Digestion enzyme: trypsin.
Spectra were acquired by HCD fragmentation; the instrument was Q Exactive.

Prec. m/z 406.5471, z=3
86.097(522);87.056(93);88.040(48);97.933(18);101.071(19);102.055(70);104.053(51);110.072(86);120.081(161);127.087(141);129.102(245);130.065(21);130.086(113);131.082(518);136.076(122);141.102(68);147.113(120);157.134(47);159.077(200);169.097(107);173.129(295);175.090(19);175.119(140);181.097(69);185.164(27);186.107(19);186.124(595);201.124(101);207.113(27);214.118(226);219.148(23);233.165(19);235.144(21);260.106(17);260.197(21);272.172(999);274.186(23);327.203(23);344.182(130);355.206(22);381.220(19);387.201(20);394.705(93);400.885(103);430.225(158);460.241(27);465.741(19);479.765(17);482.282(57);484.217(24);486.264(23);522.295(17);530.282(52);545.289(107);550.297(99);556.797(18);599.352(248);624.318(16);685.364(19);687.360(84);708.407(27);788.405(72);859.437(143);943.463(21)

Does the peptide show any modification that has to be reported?
Modifications to report: none.

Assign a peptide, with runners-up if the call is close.
1) SASIATHEFVR - 99%

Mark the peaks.
imm. L/I (86.097) | imm. E (102.055) | imm. H (110.072) | imm. F (120.081) | a2 (131.082) | b2 (159.077) | y1 (175.119) | y2 (274.186) | y5^2 (344.182) | y6^2 (394.705) | b5 (430.225) | y9^2 (530.282) | y4 (550.297) | y10-18^2 (556.797) | y5 (687.360) | y6 (788.405) | y7 (859.437)

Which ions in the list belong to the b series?
b2 and b5.

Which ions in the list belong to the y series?
y1, y2, y4, y5, y6, y7 and y9.

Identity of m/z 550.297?
The ion observed at m/z 550.297 is y4. It represents the last 4 residues (EFVR), charge 1+.

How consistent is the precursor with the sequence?
Calculated m/z: 406.5473; error: -0.5 ppm.